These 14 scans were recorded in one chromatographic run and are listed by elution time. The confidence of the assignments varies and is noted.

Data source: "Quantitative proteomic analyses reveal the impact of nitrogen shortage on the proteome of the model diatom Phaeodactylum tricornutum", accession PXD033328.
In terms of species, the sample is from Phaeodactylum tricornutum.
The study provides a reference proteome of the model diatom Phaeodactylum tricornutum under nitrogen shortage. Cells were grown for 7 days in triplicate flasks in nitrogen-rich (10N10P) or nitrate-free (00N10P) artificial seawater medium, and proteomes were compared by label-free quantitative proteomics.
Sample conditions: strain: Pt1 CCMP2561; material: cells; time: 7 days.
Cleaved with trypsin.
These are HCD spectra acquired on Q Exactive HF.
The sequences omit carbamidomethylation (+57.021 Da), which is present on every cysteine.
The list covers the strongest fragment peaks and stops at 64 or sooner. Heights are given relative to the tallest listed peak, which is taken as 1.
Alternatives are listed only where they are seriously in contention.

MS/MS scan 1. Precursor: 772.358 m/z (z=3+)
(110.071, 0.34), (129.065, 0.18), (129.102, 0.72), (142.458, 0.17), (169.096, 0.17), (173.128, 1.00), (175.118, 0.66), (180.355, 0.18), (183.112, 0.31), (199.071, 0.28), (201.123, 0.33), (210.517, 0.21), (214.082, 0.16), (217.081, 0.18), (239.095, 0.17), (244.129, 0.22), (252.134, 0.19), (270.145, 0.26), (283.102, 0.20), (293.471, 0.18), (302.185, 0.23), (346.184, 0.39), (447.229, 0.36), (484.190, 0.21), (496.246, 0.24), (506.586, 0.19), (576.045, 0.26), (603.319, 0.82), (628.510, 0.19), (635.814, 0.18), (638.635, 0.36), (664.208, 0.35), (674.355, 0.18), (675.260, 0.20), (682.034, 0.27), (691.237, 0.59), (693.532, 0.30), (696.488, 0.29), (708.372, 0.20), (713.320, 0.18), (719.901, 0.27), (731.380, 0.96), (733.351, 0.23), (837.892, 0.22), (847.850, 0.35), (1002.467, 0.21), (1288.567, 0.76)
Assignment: LSSSGSTGVNHGQENEGAGVTGNR (confidence 90%)
PTMs: none
Explained intensity: 44%
What each peak is: 173.13 a2, 731.38 y8, 603.32 y6, 1288.57 y13, 175.12 y1, 346.18 y3, 447.23 y4, 110.07 imm H, 201.12 b2, 183.11 b2-H2O, 270.15 b3-H2O, 674.36 y7, 713.32 y14^2, 129.07 internal GA

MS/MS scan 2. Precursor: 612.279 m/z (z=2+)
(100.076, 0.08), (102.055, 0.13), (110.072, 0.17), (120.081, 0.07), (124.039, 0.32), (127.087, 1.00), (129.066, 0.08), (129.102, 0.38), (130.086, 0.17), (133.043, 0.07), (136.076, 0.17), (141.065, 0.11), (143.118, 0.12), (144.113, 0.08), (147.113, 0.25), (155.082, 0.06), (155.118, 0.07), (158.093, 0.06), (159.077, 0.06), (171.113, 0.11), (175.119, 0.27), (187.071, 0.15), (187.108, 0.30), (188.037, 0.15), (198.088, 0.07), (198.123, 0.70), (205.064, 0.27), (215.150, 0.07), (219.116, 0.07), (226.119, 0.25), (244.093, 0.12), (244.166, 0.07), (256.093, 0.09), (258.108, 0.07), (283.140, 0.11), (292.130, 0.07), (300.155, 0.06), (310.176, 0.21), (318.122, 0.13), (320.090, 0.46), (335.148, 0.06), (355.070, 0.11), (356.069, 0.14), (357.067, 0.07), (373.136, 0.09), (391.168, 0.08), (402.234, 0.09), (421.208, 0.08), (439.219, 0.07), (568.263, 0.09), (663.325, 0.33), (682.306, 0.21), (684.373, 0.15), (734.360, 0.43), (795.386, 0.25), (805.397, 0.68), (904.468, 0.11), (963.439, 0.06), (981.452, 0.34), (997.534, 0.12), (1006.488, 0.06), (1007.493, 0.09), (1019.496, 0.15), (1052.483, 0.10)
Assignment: GM[Oxidation]DVAAGSAICR (confidence 99%)
PTMs: oxidation on M2
Explained intensity: 29%
What each peak is: 805.40 y8, 320.09 b3, 734.36 y7, 663.33 y6, 175.12 y1, 205.06 b2, 1019.50 y10, 318.12 y2-NH3, 904.47 y9, 141.07 b2-CH4SO, 256.09 b3-CH4SO, 133.04 imm C(cam), 335.15 y2, 158.09 y1-NH3

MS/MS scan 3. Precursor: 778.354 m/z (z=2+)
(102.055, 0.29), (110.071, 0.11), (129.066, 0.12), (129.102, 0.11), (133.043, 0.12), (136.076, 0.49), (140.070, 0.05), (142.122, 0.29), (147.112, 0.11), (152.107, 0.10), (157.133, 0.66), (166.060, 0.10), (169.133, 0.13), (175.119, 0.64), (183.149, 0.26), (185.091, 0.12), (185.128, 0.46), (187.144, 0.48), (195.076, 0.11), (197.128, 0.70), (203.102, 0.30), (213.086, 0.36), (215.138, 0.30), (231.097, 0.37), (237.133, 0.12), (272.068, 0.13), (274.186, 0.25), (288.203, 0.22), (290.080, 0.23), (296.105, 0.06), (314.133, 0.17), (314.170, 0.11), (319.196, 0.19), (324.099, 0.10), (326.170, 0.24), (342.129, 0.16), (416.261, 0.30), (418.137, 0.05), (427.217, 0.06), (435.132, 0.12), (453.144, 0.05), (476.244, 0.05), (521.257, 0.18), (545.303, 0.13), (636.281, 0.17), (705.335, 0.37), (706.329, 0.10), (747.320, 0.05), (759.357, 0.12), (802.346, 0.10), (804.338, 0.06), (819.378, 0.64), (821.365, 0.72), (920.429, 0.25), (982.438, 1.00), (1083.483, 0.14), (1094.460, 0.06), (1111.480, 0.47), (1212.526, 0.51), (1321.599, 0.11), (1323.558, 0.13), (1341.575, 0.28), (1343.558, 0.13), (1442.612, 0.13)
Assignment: LTETEYNCEQIR (confidence 99%)
PTMs: only the fixed ones
Explained intensity: 60%
What each peak is: 982.44 y7, 197.13 b2-H2O, 175.12 y1, 819.38 y6, 1212.53 y9, 136.08 imm Y, 187.14 a2, 1111.48 y8, 231.10 internal TE, 705.34 y5, 213.09 internal TE-H2O, 203.10 internal TE-CO, 416.26 y3, 215.14 b2, 102.06 imm E, 1341.58 y10, 326.17 b3-H2O, 290.08 internal CE, 288.20 y2, 272.07 internal CE-H2O, 1323.56 y10-H2O, 545.30 y4, 1442.61 y11, 133.04 imm C(cam), 802.35 y6-NH3, 427.22 b4-H2O, 1094.46 y8-NH3, 418.14 internal CEQ

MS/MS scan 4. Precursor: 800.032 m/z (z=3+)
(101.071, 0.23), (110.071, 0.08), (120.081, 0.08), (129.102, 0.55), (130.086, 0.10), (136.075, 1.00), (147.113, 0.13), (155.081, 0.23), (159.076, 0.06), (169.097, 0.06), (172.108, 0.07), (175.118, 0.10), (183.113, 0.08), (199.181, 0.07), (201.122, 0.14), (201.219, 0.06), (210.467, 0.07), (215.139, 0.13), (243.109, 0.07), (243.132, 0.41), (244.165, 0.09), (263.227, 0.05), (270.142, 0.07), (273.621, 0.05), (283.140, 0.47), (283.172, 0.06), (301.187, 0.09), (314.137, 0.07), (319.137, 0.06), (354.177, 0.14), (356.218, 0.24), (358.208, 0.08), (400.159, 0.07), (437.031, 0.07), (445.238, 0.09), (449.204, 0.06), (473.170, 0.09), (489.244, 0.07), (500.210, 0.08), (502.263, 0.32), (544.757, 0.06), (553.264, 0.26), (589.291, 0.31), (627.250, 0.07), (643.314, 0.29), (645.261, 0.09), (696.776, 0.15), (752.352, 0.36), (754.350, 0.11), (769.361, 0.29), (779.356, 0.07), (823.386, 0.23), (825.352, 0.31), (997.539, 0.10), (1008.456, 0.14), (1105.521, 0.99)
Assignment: ASNGGGGGSPTYSSLPGQAYSGSGPGK (confidence 90%)
PTMs: none
Explained intensity: 70%
What each peak is: 136.08 imm Y, 1105.52 y12, 129.10 y1-H2O, 283.14 internal PGQ, 752.35 y8, 502.26 y6, 589.29 y7, 825.35 b11-H2O, 769.36 y16-H2O^2, 553.26 y12^2, 823.39 y9, 101.07 imm Q, 155.08 internal PG, 354.18 internal PGQA, 1008.46 y11, 201.12 internal SL, 147.11 y1, 130.09 y1-NH3, 445.24 y5, 301.19 y3, 645.26 b9, 358.21 y4, 183.11 internal SL-H2O, 627.25 b9-H2O, 544.76 y12-NH3^2, 159.08 b2, 449.20 internal SPTY

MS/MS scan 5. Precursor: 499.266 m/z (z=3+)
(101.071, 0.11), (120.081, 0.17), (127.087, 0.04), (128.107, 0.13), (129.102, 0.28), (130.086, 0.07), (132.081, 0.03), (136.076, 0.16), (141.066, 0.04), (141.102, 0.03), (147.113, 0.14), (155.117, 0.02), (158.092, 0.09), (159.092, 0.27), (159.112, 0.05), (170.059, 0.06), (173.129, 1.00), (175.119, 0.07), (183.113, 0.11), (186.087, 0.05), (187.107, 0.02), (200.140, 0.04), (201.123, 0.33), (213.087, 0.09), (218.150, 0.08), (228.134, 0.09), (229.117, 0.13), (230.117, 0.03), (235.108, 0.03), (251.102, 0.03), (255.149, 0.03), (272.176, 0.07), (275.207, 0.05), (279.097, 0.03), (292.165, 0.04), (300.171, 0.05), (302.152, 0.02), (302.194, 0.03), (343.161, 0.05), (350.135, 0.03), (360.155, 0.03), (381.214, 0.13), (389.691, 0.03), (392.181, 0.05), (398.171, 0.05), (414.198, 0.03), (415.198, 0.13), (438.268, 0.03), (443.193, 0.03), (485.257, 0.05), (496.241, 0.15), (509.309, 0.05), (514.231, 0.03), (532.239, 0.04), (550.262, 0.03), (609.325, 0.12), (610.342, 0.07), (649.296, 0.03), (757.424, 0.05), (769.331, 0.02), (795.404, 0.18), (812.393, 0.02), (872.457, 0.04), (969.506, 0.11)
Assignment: LDINAPDFTAYKK (confidence 99%)
PTMs: none
Explained intensity: 32%
What each peak is: 201.12 a2, 129.10 y1-H2O, 120.08 imm F, 136.08 imm Y, 147.11 y1, 229.12 b2, 969.51 y8, 130.09 y1-NH3, 275.21 y2, 485.26 y8^2, 343.16 internal DIN, 509.31 y4, 757.42 y6, 872.46 y7, 532.24 internal PDFTA, 438.27 y3, 414.20 internal DINA, 360.16 internal PDF

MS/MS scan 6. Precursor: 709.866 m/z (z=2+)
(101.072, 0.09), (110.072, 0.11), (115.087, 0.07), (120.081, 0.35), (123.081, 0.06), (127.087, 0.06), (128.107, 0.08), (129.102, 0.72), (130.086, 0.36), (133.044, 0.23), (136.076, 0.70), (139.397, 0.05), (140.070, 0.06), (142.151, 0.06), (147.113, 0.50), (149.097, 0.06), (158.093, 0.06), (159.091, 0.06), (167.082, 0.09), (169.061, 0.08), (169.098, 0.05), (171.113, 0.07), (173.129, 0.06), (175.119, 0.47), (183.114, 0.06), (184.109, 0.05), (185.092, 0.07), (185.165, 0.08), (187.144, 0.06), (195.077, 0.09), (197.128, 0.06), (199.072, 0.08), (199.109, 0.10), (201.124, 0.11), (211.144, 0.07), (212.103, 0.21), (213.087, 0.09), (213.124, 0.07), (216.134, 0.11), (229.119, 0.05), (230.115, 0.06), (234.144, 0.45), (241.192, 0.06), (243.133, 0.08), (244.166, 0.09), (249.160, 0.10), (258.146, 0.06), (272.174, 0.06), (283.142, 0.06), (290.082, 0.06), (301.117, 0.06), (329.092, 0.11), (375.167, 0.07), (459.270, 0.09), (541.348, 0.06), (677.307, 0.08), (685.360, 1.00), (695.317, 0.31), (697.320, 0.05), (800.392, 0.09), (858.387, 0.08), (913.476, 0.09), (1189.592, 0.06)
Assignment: QTYIIDPEGNLR (confidence 99%)
PTMs: none
Explained intensity: 34%
What each peak is: 685.36 y6, 136.08 imm Y, 175.12 y1, 212.10 b2-H2O, 800.39 y7, 913.48 y8, 213.09 b2-NH3, 459.27 y4, 101.07 a1, 375.17 b3-H2O, 158.09 y1-NH3, 301.12 internal EGN, 230.12 b2

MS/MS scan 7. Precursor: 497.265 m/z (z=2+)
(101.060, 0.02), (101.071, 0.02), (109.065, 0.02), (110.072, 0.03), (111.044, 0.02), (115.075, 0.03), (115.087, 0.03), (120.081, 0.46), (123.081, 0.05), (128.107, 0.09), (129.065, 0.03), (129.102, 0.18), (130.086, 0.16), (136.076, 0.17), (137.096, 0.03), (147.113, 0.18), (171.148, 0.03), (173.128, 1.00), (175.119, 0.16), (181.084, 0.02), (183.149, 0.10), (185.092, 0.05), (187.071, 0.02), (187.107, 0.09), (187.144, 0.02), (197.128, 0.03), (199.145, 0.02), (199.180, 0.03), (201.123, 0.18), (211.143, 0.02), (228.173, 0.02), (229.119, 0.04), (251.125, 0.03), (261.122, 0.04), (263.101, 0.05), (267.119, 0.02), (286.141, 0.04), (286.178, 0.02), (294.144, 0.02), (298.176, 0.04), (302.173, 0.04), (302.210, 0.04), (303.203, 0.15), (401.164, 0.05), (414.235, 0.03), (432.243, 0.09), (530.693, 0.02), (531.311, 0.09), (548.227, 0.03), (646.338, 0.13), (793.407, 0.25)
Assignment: SLFDVEGVK (confidence 99%)
PTMs: none
Explained intensity: 69%
What each peak is: 173.13 a2, 120.08 imm F, 793.41 y7, 201.12 b2, 147.11 y1, 129.10 y1-H2O, 130.09 y1-NH3, 303.20 y3, 646.34 y6, 531.31 y5, 432.24 y4, 401.16 internal DVEG, 263.10 internal FD, 229.12 internal VE, 286.14 internal VEG, 414.24 y4-H2O, 286.18 y3-NH3, 187.07 internal EG

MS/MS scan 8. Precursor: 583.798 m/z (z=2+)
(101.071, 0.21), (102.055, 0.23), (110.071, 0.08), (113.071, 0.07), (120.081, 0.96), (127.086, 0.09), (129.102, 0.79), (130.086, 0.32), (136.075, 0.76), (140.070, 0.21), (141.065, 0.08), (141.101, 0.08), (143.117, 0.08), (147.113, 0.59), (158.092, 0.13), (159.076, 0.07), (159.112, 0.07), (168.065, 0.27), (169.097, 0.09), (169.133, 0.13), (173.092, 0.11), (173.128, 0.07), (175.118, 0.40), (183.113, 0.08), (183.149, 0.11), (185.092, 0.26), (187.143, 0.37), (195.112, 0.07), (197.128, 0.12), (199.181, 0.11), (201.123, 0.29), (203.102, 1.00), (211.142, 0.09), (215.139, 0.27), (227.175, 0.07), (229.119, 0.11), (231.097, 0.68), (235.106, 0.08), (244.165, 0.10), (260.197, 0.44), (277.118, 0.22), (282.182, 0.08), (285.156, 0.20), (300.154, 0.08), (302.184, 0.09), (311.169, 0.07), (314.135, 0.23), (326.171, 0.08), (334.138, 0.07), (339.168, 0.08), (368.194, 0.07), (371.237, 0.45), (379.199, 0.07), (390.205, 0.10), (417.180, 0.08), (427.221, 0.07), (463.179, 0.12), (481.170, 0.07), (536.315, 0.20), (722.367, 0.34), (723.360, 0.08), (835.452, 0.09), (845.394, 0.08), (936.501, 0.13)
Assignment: TETIADFELK (confidence 99%)
PTMs: none
Explained intensity: 47%
What each peak is: 203.10 a2, 120.08 imm F, 129.10 y1-H2O, 231.10 b2, 147.11 y1, 260.20 y2, 722.37 y6, 130.09 y1-NH3, 314.14 b3-H2O, 102.06 imm E, 936.50 y8, 463.18 internal ADFE, 390.21 internal FEL, 835.45 y7, 326.17 y5^2, 300.15 internal IAD, 334.14 internal ADF, 427.22 b4-H2O

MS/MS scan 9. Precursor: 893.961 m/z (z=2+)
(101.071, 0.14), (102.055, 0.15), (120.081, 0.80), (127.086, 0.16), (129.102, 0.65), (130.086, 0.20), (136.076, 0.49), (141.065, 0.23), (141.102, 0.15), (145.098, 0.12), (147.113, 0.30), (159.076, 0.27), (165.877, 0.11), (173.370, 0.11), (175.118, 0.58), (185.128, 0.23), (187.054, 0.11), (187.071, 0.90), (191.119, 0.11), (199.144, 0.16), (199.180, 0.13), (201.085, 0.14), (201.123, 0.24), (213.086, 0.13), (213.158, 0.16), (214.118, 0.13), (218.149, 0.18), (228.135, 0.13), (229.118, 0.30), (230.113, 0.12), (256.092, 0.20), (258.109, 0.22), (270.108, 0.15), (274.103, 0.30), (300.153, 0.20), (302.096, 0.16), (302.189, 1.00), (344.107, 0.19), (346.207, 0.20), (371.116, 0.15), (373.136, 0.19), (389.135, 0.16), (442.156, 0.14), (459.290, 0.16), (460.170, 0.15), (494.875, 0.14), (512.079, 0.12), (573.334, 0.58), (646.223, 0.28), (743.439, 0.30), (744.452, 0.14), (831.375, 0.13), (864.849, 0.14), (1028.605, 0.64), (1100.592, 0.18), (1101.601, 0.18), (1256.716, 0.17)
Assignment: ADADSADLTALAVNLQAK (confidence 99%)
PTMs: none
Explained intensity: 49%
What each peak is: 187.07 b2, 129.10 y1-H2O, 1028.61 y10, 573.33 y5, 147.11 y1, 274.10 internal ADS, 743.44 y7, 646.22 b7, 159.08 a2, 201.12 y2-NH3, 258.11 b3, 300.15 internal ADL, 346.21 y3, 130.09 y1-NH3, 256.09 internal ADS-H2O, 373.14 b4, 218.15 y2, 1256.72 y12, 459.29 y4, 302.10 internal DAD, 460.17 b5, 101.07 imm Q, 442.16 b5-H2O, 230.11 a3

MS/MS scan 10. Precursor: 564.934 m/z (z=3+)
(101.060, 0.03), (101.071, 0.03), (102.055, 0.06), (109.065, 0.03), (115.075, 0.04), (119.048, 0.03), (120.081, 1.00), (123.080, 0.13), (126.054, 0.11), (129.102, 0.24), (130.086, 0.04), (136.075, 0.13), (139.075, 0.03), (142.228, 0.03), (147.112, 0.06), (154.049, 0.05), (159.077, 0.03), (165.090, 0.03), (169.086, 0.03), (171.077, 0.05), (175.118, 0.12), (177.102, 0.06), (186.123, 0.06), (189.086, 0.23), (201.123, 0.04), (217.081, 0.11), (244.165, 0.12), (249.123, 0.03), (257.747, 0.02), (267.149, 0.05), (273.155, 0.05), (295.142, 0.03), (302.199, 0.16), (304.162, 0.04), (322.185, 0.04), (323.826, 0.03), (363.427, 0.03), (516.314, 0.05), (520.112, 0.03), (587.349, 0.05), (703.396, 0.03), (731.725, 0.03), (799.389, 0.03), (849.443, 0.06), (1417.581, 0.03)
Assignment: SEGFFFEFDASGKPK (confidence 90%)
PTMs: none
Explained intensity: 61%
What each peak is: 120.08 imm F, 129.10 y1-H2O, 189.09 a2, 244.17 y2, 217.08 b2, 147.11 y1, 186.12 internal GK, 102.06 imm E, 849.44 y8, 267.15 internal FF-CO, 273.16 internal SGK, 587.35 y6, 516.31 y5, 130.09 y1-NH3, 159.08 internal AS, 295.14 internal FF

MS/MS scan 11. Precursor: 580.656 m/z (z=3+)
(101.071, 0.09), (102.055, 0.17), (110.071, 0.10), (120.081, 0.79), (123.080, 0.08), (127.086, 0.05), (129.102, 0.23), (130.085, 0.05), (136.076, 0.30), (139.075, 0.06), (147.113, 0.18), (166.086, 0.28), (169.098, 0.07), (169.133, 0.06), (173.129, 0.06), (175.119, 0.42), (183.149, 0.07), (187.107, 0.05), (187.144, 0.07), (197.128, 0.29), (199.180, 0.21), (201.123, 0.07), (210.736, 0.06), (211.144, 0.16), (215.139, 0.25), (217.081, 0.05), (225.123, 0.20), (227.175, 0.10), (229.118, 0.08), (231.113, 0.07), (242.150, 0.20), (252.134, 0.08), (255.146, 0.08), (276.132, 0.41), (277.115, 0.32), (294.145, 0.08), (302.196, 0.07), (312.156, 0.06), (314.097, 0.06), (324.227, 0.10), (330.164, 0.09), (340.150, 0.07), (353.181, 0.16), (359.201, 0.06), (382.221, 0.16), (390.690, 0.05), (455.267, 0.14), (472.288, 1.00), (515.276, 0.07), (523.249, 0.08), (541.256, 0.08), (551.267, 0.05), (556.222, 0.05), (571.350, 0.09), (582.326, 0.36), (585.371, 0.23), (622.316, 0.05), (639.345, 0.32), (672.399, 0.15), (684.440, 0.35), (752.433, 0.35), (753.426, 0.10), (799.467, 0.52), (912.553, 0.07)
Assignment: QLETSPATIDVLPSIR (confidence 90%)
PTMs: none
Explained intensity: 34%
What each peak is: 472.29 y4, 799.47 y7, 175.12 y1, 684.44 y6, 585.37 y5, 225.12 b2-NH3, 242.15 b2, 102.06 imm E, 353.18 b3-H2O, 330.16 internal TID, 101.07 a1, 541.26 b5-H2O, 912.55 y8, 312.16 internal TID-H2O

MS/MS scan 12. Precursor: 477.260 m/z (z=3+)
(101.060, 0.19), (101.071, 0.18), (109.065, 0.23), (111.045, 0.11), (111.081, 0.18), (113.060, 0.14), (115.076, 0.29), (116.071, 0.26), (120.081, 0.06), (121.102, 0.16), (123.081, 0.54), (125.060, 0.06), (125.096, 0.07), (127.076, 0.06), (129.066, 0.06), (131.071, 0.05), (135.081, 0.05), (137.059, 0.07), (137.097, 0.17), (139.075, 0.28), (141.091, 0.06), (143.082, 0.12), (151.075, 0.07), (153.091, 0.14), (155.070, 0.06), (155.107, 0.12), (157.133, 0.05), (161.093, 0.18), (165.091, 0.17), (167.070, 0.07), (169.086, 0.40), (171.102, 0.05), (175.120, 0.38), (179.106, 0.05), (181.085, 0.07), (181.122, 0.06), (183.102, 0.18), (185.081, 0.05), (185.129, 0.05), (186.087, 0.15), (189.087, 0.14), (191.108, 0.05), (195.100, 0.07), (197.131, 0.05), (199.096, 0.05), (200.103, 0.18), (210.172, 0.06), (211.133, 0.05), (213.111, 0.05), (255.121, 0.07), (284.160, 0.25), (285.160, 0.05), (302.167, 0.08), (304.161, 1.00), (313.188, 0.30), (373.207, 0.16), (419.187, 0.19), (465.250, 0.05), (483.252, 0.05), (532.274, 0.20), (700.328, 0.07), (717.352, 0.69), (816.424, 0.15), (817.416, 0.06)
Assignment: STIAQLVGQLDER (confidence 99%)
PTMs: none
Explained intensity: 42%
What each peak is: 304.16 y2, 717.35 y6, 175.12 y1, 313.19 internal IAQ, 284.16 b3-H2O, 532.27 y4, 419.19 y3, 161.09 a2, 101.07 imm Q, 373.21 b4, 816.42 y7, 189.09 b2, 302.17 b3, 700.33 y6-NH3, 483.25 b5-H2O, 465.25 y8^2

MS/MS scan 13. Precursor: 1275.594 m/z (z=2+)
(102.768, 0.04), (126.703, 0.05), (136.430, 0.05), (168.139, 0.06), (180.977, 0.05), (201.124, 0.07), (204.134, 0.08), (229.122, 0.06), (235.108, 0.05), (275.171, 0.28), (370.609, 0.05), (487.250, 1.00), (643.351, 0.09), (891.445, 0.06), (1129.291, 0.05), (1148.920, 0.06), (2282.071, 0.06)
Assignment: DISFESLSGM[Oxidation]NPVEQWAGVPDAGK (confidence 60%); or something unlisted (confidence 40%)
What each peak is: 487.25 y5, 275.17 y3, 204.13 y2, 201.12 a2, 229.12 b2, 235.11 internal SF

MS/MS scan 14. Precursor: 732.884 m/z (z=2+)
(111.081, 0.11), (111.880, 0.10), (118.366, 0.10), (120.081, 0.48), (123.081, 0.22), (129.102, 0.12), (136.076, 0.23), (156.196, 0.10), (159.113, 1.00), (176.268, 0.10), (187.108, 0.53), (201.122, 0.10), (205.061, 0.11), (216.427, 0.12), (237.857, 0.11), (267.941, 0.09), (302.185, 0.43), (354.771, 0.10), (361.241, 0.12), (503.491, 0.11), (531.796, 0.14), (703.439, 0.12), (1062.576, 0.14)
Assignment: SVTDPFDALSALTK (confidence 90%)
PTMs: none
Explained intensity: 58%
What each peak is: 159.11 a2, 187.11 b2, 120.08 imm F, 531.80 y10^2, 1062.58 y10, 703.44 y7, 129.10 y1-H2O, 361.24 y3, 201.12 internal VT